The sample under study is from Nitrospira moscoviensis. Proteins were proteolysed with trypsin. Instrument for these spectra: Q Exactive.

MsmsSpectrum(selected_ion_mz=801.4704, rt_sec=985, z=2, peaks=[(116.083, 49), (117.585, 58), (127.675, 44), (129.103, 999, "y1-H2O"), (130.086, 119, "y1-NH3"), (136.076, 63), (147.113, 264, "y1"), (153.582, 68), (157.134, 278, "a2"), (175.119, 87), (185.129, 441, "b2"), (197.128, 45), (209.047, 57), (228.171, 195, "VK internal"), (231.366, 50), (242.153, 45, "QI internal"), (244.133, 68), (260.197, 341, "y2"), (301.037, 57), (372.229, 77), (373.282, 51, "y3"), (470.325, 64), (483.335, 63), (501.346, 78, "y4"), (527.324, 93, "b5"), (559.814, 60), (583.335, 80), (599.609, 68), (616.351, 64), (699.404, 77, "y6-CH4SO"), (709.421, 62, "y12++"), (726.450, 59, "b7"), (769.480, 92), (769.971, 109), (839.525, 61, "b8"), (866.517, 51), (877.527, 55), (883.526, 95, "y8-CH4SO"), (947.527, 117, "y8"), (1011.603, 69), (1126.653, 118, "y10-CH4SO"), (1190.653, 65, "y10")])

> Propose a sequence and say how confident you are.
LAVKDKALM(ox)DQIIK, probability 99%

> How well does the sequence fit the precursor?
Error +2.5 ppm vs. calculated m/z 801.4684.